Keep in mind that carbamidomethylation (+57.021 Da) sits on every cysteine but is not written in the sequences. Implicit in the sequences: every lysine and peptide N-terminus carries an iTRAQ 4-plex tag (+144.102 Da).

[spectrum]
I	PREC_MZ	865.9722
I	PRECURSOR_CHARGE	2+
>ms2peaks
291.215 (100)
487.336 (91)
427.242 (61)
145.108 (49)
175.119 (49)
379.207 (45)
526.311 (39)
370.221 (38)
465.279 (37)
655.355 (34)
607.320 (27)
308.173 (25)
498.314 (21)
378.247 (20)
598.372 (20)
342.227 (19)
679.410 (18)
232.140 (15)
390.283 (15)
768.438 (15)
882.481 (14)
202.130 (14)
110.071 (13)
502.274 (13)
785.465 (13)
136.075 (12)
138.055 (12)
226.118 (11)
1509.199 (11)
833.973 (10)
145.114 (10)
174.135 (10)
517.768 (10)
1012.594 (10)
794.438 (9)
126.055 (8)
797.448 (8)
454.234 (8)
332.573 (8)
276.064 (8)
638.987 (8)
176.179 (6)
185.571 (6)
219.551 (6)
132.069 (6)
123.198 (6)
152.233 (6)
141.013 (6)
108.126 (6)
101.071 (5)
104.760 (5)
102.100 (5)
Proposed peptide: GPAGVELNSM[Oxidation]QPVK
Confidence: 99%
Mods: oxidation on M10
Molecular formula: C69[13C]6H127N19[15N]2O23S
Error: +1.3 ppm
Matched intensity: 58%
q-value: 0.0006
Protein match: Solute carrier family 2, facilitated glucose transporter member 3 (Slc2a3, P32037)
Protein's organism: Mus musculus
Precursor neutral mass: 1729.930 Da
Residues the ladder does not order: P2-A3, S9-Q11
Peak identities: 101.071 [immonium Q], 145.108 [tag ion], 174.135 [a1], 202.130 [b1], 226.118 [int QP], 291.215 [y1], 342.227 [a3], 370.221 [b3], 390.283 [y2], 427.242 [b4], 487.336 [y3], 498.314 [a5], 526.311 [b5], 598.372 [y4-17], 655.355 [b6], 768.438 [b7], 785.465 [y6-64], 833.973 [parent-64^2+], 882.481 [b8], 1012.594 [y8-64]

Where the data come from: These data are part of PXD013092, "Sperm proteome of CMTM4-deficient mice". This one is from Mus musculus. Conditions of this sample: material: sperm; itraq mix: Cmtm4 knockout and wild type. Proteolysis: trypsin. Source instrument: Q Exactive.